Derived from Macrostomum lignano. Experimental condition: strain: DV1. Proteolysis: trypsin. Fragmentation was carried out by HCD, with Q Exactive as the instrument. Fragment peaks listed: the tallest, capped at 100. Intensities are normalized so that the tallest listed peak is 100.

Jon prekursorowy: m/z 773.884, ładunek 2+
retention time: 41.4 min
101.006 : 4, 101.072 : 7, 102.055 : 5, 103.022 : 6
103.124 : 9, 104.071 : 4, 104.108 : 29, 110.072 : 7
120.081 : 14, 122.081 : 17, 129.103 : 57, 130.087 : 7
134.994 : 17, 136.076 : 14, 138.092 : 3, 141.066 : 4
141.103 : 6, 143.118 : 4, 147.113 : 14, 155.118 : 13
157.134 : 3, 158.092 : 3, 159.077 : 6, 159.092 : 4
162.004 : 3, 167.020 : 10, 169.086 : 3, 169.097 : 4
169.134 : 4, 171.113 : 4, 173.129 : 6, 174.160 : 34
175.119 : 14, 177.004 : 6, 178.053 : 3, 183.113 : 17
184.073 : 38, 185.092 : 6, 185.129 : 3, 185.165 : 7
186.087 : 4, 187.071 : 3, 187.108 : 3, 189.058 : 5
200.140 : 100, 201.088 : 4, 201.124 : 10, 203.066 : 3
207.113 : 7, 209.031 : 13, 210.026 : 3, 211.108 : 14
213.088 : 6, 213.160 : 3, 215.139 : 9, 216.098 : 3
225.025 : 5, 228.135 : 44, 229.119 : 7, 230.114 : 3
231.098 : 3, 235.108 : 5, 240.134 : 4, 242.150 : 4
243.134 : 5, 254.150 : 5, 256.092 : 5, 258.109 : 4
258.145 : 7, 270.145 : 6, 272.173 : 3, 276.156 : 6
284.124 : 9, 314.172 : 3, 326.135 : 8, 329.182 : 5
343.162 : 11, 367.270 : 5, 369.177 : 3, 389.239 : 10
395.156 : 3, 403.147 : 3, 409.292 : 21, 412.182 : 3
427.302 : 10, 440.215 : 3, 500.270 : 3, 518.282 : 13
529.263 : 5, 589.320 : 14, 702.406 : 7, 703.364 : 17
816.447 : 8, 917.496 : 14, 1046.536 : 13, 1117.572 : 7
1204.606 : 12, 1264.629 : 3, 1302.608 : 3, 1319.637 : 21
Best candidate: NLDSAETNLAELEK
Assignment confidence: 99%
PTMs: none
Backbone bonds with an ion: 12 of 13
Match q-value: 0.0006
Observed mass: 1545.753 Da
Residues the ladder does not order: N1-L2
Assigned peaks:
| m/z | ion |
|---|---|
| 147.11 | y(1) |
| 276.16 | y(2) |
| 389.24 | y(3) |
| 518.28 | y(4) |
| 589.32 | y(5) |
| 702.41 | y(6) |
| 816.45 | y(7) |
| 917.50 | y(8) |
| 1046.54 | y(9) |
| 1117.57 | y(10) |
| 1204.61 | y(11) |
| 1319.64 | y(12) |
| 228.14 | b(2) |
| 343.16 | b(3) |
| 129.10 | y(1)-H2O |
| 130.09 | y(1)-NH3 |
| 258.15 | y(2)-H2O |
| 500.27 | y(4)-H2O |
| 1302.61 | y(12)-NH3 |
| 211.11 | b(2)-NH3 |
| 326.14 | b(3)-NH3 |
| 412.18 | b(4)-H2O |
| 200.14 | a(2) |
| 314.17 | int. LAE |
| 329.18 | int. TNL |
| 403.15 | int. DSAE |
| 102.06 | Imm-E |